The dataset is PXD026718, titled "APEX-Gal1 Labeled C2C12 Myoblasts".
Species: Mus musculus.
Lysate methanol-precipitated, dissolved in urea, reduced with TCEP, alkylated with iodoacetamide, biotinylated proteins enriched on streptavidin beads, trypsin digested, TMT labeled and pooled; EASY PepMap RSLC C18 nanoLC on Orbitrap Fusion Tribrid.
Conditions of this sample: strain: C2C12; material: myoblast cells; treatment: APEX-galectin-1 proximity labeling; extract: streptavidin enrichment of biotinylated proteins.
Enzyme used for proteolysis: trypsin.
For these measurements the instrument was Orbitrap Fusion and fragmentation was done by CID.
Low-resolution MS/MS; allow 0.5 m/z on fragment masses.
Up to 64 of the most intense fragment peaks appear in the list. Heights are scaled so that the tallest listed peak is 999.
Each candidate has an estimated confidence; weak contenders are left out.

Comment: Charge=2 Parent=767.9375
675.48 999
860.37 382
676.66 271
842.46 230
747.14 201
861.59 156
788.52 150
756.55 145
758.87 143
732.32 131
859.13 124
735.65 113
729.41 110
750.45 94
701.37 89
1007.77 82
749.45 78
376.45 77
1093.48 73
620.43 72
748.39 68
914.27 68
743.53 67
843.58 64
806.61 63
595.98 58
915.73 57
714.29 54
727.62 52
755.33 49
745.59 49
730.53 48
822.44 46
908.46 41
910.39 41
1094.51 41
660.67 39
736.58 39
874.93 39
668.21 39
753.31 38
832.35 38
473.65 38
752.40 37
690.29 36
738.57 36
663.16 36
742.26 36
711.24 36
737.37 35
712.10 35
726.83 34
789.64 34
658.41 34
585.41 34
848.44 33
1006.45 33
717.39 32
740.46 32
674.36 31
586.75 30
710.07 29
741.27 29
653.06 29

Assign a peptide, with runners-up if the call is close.
VTAGISFAIPSDK(tmt)
Reliability: 0.99

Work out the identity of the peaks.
{"675.48": "y4", "676.66": "y4 M+1", "729.41": "b8-H2O", "730.53": "b8-H2O M+1", "747.14": "b8", "758.87": "precursor-H2O 2+", "788.52": "y5", "789.64": "y5 M+1", "842.46": "b9-H2O or y6-NH3", "860.37": "b9", "1006.45": "y7"}

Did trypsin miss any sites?
Zero missed sites.